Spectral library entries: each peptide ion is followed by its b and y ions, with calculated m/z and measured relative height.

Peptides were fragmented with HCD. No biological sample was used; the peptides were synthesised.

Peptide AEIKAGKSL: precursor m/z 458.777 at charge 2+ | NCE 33
x=132.102 y=21 = y1
x=201.087 y=96 = b2
x=219.134 y=39 = y2
x=302.195 y=20 = y6++
x=314.171 y=9 = b3
x=347.229 y=13 = y3
x=358.737 y=32 = y7++
x=393.229 y=11 = b8++
x=404.250 y=22 = y4
x=423.258 y=7 = y8++
x=442.266 y=5 = b4
x=475.287 y=75 = y5
x=513.303 y=17 = b5
x=570.325 y=5 = b6
x=603.382 y=100 = y6
x=698.420 y=13 = b7
x=716.466 y=47 = y7
x=785.452 y=5 = b8
x=845.509 y=6 = y8

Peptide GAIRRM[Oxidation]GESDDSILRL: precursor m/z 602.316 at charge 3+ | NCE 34
x=129.066 y=22 = b2
x=132.102 y=41 = y1
x=277.680 y=23 = b5++
x=288.203 y=34 = y2
x=351.197 y=10 = b6++
x=401.287 y=38 = y3
x=514.371 y=23 = y4
x=545.259 y=37 = b10++
x=601.403 y=100 = y5
x=602.772 y=38 = b11++
x=646.288 y=43 = b12++
x=702.830 y=18 = b13++
x=716.430 y=59 = y6
x=831.457 y=36 = y7
x=918.489 y=41 = y8
x=1104.553 y=11 = y10

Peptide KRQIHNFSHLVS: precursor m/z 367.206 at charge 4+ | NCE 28
x=106.050 y=28 = y1
x=205.118 y=5 = y2
x=221.806 y=1 = b5+++
x=259.821 y=1 = b6+++
x=308.844 y=1 = b7+++
x=318.202 y=6 = y3
x=332.206 y=11 = b5++
x=383.541 y=39 = b9+++
x=389.228 y=5 = b6++
x=421.235 y=8 = b10+++
x=454.258 y=4 = b11+++
x=455.261 y=1 = y4
x=462.762 y=4 = b7++
x=506.278 y=18 = b8++
x=526.346 y=1 = b4
x=542.293 y=1 = y5
x=574.807 y=100 = b9++
x=631.349 y=15 = b10++
x=663.405 y=1 = b5
x=777.448 y=1 = b6
x=924.516 y=1 = b7
x=1011.548 y=2 = b8

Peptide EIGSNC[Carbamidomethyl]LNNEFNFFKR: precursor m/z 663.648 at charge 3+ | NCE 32
x=175.119 y=68 = y1
x=243.134 y=28 = b2
x=299.179 y=8 = y4++
x=303.214 y=29 = y2
x=356.200 y=5 = y5++
x=429.735 y=21 = y6++
x=450.282 y=41 = y3
x=494.256 y=11 = y7++
x=501.230 y=3 = b5
x=551.277 y=28 = y8++
x=597.351 y=42 = y4
x=608.299 y=85 = y9++
x=664.841 y=52 = y10++
x=711.394 y=71 = y5
x=744.856 y=69 = y11++
x=801.878 y=45 = y12++
x=845.394 y=22 = y13++
x=858.462 y=100 = y6
x=873.904 y=96 = y14++
x=987.505 y=48 = y7
x=1101.548 y=52 = y8
x=1215.591 y=86 = y9
x=1328.675 y=29 = y10
x=1488.705 y=4 = y11